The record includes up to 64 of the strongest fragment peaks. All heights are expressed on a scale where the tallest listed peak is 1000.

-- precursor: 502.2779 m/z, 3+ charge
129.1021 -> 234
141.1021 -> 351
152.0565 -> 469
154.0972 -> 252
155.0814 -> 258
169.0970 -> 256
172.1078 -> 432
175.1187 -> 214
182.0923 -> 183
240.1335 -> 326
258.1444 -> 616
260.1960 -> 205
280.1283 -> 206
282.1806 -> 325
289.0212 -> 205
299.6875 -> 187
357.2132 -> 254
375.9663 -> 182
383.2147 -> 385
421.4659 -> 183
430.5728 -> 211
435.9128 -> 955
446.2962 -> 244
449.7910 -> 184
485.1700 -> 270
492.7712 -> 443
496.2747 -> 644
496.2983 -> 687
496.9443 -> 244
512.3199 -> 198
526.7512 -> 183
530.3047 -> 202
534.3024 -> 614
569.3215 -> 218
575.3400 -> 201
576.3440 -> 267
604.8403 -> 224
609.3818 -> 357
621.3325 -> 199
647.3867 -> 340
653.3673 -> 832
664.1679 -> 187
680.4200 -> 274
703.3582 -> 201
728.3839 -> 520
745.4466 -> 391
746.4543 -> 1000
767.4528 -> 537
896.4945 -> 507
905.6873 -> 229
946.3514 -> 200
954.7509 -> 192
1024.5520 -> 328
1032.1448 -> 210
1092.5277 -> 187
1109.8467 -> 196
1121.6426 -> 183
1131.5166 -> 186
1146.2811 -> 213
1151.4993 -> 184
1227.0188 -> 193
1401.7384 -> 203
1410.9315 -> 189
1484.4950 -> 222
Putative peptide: QAPALQESALLHAR, 99%
Chemical formula: C65H109N21O20
Calculated monoisotopic mass: 1503.8158 Da
Mass error: -2.6 ppm
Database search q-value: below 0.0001
Neutral mass: 1503.812 Da
Peaks accounted for:
129.1021 -> 234 <?>
141.1021 -> 351 <?>
152.0565 -> 469 <?>
154.0972 -> 252 <?>
155.0814 -> 258 <?>
169.0970 -> 256 <?>
172.1078 -> 432 <a2>
175.1187 -> 214 <y1>
182.0923 -> 183 <b2-H2O>
240.1335 -> 326 <int APA>
258.1444 -> 616 <?>
260.1960 -> 205 <?>
280.1283 -> 206 <b3-NH3>
282.1806 -> 325 <int PAL>
289.0212 -> 205 <?>
299.6875 -> 187 <?>
357.2132 -> 254 <?>
375.9663 -> 182 <?>
383.2147 -> 385 <y3>
421.4659 -> 183 <?>
430.5728 -> 211 <?>
435.9128 -> 955 <y12+++>
446.2962 -> 244 <?>
449.7910 -> 184 <?>
485.1700 -> 270 <?>
492.7712 -> 443 <?>
496.2747 -> 644 <precursor-H2O+++>
496.2983 -> 687 <y4>
496.9443 -> 244 <?>
512.3199 -> 198 <?>
526.7512 -> 183 <?>
530.3047 -> 202 <?>
534.3024 -> 614 <?>
569.3215 -> 218 <y10++>
575.3400 -> 201 <?>
576.3440 -> 267 <?>
604.8403 -> 224 <y11++>
609.3818 -> 357 <y5>
621.3325 -> 199 <b12-H2O++>
647.3867 -> 340 <?>
653.3673 -> 832 <y12++>
664.1679 -> 187 <?>
680.4200 -> 274 <y6>
703.3582 -> 201 <?>
728.3839 -> 520 <?>
745.4466 -> 391 <?>
746.4543 -> 1000 <?>
767.4528 -> 537 <y7>
896.4945 -> 507 <y8>
905.6873 -> 229 <?>
946.3514 -> 200 <?>
954.7509 -> 192 <?>
1024.5520 -> 328 <y9>
1032.1448 -> 210 <?>
1092.5277 -> 187 <?>
1109.8467 -> 196 <?>
1121.6426 -> 183 <?>
1131.5166 -> 186 <?>
1146.2811 -> 213 <?>
1151.4993 -> 184 <?>
1227.0188 -> 193 <?>
1401.7384 -> 203 <?>
1410.9315 -> 189 <?>
1484.4950 -> 222 <?>

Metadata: The sample material stems from Chlamydomonas reinhardtii. Conditions of this sample: material: soluble secretome of mating gametes; extract: SDS-PAGE gel slice, tryptic digest. Proteins were subjected to digestion with trypsin. Run on Orbitrap Fusion.